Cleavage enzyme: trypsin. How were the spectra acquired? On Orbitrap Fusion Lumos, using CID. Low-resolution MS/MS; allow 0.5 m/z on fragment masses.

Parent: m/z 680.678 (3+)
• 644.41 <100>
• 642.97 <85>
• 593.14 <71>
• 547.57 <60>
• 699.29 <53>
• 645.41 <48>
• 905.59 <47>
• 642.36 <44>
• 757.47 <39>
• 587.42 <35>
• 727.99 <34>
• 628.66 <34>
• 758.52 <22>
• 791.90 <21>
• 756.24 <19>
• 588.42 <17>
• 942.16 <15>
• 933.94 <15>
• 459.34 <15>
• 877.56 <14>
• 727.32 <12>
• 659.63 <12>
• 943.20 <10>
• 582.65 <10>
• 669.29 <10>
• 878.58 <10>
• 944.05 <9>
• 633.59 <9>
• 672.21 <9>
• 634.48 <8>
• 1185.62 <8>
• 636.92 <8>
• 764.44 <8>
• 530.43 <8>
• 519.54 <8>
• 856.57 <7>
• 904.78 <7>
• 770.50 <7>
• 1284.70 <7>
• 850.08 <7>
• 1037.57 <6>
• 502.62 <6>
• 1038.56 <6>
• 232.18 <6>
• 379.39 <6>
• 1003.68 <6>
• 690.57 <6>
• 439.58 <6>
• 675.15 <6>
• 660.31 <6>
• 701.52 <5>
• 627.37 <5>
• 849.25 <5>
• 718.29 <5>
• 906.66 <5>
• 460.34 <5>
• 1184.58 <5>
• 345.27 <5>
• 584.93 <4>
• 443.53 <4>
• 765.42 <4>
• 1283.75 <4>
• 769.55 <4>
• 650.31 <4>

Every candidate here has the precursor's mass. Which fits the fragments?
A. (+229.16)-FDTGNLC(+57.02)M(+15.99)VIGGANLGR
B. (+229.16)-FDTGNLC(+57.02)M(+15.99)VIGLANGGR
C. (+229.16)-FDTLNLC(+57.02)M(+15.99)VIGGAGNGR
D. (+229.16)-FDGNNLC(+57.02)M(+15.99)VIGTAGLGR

Which one? A, (+229.16)-FDTGNLC(+57.02)M(+15.99)VIGGANLGR. Counting the matched b and y ions gives 19 for A, 16 for B, 5 for C and 2 for D.

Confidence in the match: 99%
Peak identities:
  232.18 y2
  345.27 y3
  459.34 y4
  530.43 y5
  587.42 y6
  644.41 y7
  757.47 y8
  379.39 y8 2+
  856.57 y9
  1003.68 y10
  502.62 y10 2+
  582.65 y11 2+
  650.31 b4
  764.44 b5
  877.56 b6
  1037.57 b7
  1184.58 b8
  593.14 b8 2+
  1283.75 b9
  642.36 b9 2+
  699.29 b10 2+
  727.32 b11 2+
  756.24 b12 2+
  933.94 b16 2+
  627.37 y7-NH3
  633.59 b9-H2O 2+
  460.34 y4 isotope
  588.42 y6 isotope
  645.41 y7 isotope
  758.52 y8 isotope
  765.42 b5 isotope
  878.58 b6 isotope